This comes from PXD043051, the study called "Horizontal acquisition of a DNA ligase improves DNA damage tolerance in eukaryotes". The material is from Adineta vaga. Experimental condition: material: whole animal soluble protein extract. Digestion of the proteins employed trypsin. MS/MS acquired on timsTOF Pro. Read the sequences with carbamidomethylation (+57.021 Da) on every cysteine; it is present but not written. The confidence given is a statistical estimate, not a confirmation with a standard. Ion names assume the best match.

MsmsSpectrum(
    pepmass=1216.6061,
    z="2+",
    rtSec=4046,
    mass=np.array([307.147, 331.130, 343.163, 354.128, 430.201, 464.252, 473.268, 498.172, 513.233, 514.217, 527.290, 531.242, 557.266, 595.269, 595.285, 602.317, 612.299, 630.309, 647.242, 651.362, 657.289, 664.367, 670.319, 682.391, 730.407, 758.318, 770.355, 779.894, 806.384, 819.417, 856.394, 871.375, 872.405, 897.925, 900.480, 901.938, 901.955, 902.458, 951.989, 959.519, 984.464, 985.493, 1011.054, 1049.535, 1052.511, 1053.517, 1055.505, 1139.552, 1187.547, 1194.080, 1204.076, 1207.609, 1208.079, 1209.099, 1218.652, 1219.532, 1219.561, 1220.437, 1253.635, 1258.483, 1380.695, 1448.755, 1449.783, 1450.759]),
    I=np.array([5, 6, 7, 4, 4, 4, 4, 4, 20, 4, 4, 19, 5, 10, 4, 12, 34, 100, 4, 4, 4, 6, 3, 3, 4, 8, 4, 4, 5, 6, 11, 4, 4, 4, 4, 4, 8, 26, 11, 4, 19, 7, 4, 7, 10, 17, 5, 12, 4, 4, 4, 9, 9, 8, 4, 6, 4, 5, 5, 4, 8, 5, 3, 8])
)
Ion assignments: 343.163 [int NEV]; 513.233 [b5-H2O]; 514.217 [b5-NH3]; 531.242 [b5]; 602.317 [a6]; 612.299 [b6-H2O]; 630.309 [b6]; 664.367 [int PEQPVL]; 779.894 [y14-H2O^2]; 856.394 [b8]; 901.955 [y16^2]; 984.464 [b9]; 1052.511 [y9]; 1139.552 [y10]; 1207.609 [precursor-H2O^2]; 1208.079 [precursor-NH3^2]; 1380.695 [b13]; 1448.755 [y13]
Peptide candidates: {"SLSNEVPEQPVLSPVSGCIYEK": 0.90}
Modified residues: only the fixed ones | Theoretical neutral mass: 2431.1941 Da | Precursor error: +1.5 ppm | Explained intensity: 54% | Bond coverage: 6 of 21 | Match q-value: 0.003 | Measured neutral mass: 2431.198 Da | Residues the ladder does not order: S1-E5, P7-E8, P10-L12, P14-K22